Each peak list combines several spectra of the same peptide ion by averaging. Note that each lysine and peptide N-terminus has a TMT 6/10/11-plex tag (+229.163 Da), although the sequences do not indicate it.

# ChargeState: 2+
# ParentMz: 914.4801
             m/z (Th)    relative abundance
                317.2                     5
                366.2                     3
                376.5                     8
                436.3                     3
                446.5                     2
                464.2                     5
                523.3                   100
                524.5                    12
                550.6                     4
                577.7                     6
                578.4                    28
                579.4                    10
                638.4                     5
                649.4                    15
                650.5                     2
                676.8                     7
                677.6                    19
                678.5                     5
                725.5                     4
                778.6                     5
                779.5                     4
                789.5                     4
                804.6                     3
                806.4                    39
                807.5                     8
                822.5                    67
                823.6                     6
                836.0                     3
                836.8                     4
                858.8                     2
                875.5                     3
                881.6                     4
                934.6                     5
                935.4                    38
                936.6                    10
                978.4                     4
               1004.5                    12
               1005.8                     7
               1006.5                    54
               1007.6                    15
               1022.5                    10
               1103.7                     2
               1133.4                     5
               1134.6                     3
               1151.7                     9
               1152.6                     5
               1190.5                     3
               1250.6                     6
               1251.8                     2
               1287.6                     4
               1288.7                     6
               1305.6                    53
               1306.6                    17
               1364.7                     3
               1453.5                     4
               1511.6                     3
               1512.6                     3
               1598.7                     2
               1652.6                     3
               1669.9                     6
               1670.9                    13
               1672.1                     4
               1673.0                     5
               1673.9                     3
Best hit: SFNVEEAPSDFK (0.99)
Mods: only the fixed ones | Chemical formula: C77[13C]8H128N16[15N]2O26 | Matched intensity: 80% | Stretches of unproven order: F11-K12
Fragment annotation: 523.3: y2; 638.4: y3; 725.5: y4; 822.5: y5; 1022.5: y7; 1151.7: y8; 1250.6: y9; 1364.7: y10; 317.2: b1; 464.2: b2; 578.4: b3; 677.6: b4; 806.4: b5; 935.4: b6; 1006.5: b7; 1190.5: b9; 1305.6: b10; 875.5: y6-H2O; 1004.5: y7-H2O; 789.5: b5-NH3; 1287.6: b10-H2O; 1288.7: b10-NH3; 436.3: a2; 649.4: a4; 579.4: b3 isotope; 678.5: b4 isotope; 807.5: b5 isotope; 823.6: y5 isotope; 936.6: b6 isotope; 1007.6: b7 isotope; 1152.6: y8 isotope; 1251.8: y9 isotope; 1306.6: b10 isotope

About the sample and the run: Sample from Zea mays. Fragmented using CID. Fragment tolerance: 0.5 m/z.